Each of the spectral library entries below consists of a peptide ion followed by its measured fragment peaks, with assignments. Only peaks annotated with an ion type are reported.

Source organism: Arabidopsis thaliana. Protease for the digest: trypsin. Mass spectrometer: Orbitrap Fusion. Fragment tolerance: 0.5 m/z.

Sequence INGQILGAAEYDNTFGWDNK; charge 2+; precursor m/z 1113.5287
129.2,0.228 "y1-H2O"; 228.3,0.370 "b2"; 261.2,0.281 "y2"; 285.2,0.312 "b3"
376.2,0.201 "y3"; 385.3,0.198 "a4"; 395.2,0.302 "b4-H2O"; 396.3,0.792 "b4-NH3"
397.3,0.234 "b4-NH3 13C"; 413.2,1.000 "b4"; 414.3,0.189 "b4 13C"; 508.4,0.227 "b5-H2O"
509.3,0.433 "b5-NH3"; 526.2,0.426 "b5"; 619.5,0.504 "y5"; 620.4,0.227 "y5 13C"
639.3,0.292 "b6"; 750.5,0.234 "b8-NH3"; 766.4,0.504 "y6"; 907.6,0.180 "y16^2"
981.5,0.359 "y8"; 1096.5,0.315 "y9"; 1259.7,0.225 "y10"; 1260.6,0.204 "y10 13C"
1459.7,0.204 "y12"; 1587.7,0.260 "y14"
Conf.: 99%

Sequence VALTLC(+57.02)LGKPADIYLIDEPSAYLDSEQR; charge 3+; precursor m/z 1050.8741
136.1,0.261 "immonium Y"; 175.1,0.118 "y1"; 284.1,0.176 "b3"; 385.2,0.118 "b4"
519.3,0.266 "y4"; 520.1,0.081 "y4 13C"; 583.5,0.279 "y10^2"; 634.3,0.156 "y5"
676.9,0.142 "b13^2"; 747.5,0.156 "y6"; 748.4,0.079 "y6 13C"; 910.5,0.149 "y7"
911.5,0.102 "y7 13C"; 956.5,0.100 "b9 or y16^2"; 981.6,0.119 "y8"; 1068.5,0.146 "y9"
1069.6,0.093 "y9 13C"; 1165.5,1.000 "y10"; 1166.6,0.531 "y10 13C"; 1239.8,0.183 "b12"
1294.6,0.136 "y11"; 1295.6,0.085 "y11 13C"; 1352.7,0.103 "b13"; 1409.7,0.264 "y12"
1522.7,0.098 "y13"; 1523.9,0.100 "y13 13C"
Conf.: 99%